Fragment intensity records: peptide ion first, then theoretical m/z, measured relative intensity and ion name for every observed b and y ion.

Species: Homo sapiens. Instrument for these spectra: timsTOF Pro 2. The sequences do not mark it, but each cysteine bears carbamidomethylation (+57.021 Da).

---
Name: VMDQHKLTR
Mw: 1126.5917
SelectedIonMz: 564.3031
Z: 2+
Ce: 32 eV
masses: [389.251, 517.346, 654.405, 782.463, 897.490, 1028.531]
heights: [54, 100, 24, 24, 49, 59]
annotation: ["y3", "y4", "y5", "y6", "y7", "y8"]

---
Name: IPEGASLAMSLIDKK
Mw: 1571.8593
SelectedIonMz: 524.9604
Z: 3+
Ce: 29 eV
masses: [275.208, 390.235, 503.319, 555.277, 668.361, 703.435, 739.398, 834.475, 905.512, 1018.597]
heights: [78, 39, 15, 16, 100, 16, 16, 16, 34, 15]
annotation: ["y2", "y3", "y4", "b6", "b7", "y6", "b8", "y7", "y8", "y9"]

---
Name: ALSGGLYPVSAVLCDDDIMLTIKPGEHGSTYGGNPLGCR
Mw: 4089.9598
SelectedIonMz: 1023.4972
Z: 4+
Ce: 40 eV
masses: [386.203, 499.287, 662.351, 829.871, 993.457, 1000.984, 1294.615, 1432.144, 1538.220]
heights: [56, 19, 50, 44, 100, 65, 19, 40, 60]
annotation: ["b5", "b6", "b7", "y16++", "y9", "y19++", "y24++", "y26++", "y28++"]

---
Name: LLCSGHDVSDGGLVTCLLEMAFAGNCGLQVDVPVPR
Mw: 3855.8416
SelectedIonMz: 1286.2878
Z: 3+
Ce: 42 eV
masses: [272.172, 468.293, 567.361, 682.388, 781.457, 836.377, 1022.599, 1079.502, 1115.021, 1188.555, 1224.074, 1353.694, 1410.716, 1481.753, 1695.285, 1699.858]
heights: [19, 42, 16, 75, 15, 100, 81, 15, 19, 60, 57, 15, 34, 42, 36, 39]
annotation: ["y2", "y4", "y5", "y6", "y7", "b16++", "y9", "b20++", "b21++", "b22++", "b23++", "y12", "y13", "y14", "b32++", "y16"]

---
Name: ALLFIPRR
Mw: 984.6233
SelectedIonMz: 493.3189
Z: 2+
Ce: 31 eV
masses: [298.213, 331.220, 428.273, 445.281, 541.357, 558.365, 688.425, 801.509]
heights: [52, 30, 82, 12, 38, 30, 100, 92]
annotation: ["b3", "y2", "y3", "b4", "y4", "b5", "y5", "y6"]

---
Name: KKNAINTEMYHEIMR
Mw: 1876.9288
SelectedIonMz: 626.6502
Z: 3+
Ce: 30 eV
masses: [419.243, 548.286, 555.361, 605.273, 669.404, 685.345, 718.837, 811.377, 848.408, 899.495, 979.449, 1323.582, 1621.746]
heights: [43, 25, 18, 100, 39, 39, 73, 23, 75, 38, 79, 39, 20]
annotation: ["y3", "y4", "b5", "y9++", "b6", "y5", "y11++", "y13++", "y6", "b8", "y7", "y10", "y13"]